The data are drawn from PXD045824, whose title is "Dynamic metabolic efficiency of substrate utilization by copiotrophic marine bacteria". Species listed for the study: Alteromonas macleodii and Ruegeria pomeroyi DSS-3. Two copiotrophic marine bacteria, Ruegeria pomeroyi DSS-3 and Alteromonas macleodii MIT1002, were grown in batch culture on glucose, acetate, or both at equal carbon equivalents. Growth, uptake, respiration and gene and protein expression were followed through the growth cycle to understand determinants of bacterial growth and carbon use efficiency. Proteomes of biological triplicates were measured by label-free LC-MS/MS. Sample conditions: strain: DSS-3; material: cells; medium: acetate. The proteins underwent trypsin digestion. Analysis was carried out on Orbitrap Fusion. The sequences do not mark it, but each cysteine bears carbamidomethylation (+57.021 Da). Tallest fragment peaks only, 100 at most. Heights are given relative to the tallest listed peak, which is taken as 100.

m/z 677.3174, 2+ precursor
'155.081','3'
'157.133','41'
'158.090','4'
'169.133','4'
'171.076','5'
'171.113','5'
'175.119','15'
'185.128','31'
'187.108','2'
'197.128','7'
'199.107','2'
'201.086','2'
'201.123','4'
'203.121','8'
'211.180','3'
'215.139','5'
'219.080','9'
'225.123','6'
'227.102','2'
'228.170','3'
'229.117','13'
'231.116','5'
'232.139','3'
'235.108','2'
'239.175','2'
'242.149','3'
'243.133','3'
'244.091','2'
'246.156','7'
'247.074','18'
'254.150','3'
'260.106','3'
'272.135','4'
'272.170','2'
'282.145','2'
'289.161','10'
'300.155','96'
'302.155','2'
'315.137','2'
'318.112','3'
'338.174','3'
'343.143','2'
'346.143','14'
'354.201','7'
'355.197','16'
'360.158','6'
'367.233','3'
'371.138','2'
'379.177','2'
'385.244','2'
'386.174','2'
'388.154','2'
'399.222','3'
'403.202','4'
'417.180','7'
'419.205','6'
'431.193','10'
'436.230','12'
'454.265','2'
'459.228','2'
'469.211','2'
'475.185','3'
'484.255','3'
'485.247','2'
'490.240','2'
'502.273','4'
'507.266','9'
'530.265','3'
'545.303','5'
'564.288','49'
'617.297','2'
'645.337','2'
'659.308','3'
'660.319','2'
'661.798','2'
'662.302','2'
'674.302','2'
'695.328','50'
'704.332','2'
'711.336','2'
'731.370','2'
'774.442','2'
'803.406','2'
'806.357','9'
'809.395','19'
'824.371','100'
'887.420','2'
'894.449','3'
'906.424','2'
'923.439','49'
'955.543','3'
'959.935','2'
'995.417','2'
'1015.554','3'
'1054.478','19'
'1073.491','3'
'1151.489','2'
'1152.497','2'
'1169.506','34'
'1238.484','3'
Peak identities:
175.119  y1+
232.139  y2+
289.161  y3+
436.230  y4+
507.266  y5+
564.288  y6+
695.328  y7+
824.371  y8+
923.439  y9+
1054.478  y10+
1169.506  y11+
185.128  b2+
300.155  b3+
431.193  b4+
530.265  b5+
659.308  b6+
158.090  y1-NH3+
272.135  y3-NH3+
419.205  y4-NH3+
490.240  y5-NH3+
806.357  y8-H2O+
1151.489  y11-H2O+
282.145  b3-H2O+
157.133  a2+
403.202  a4+
201.123  internal-LD-CO
203.121  internal-MV-CO
219.080  internal-DM-CO
229.117  internal-LD
231.116  internal-MV
247.074  internal-DM
260.106  internal-MGA
318.112  internal-EMG
346.143  internal-DMV
360.158  internal-LDM
417.180  internal-VEMG
459.228  internal-LDMV
475.185  internal-DMVE
1152.497  y11-H2O+ 13C
Candidates:
1. ALDMVEMGAFGGR: 99%
Monoisotopic mass: 1352.6217 Da
Mass error: -1.1 ppm
Share of listed intensity explained: 77%
Precursor neutral mass: 1352.620 Da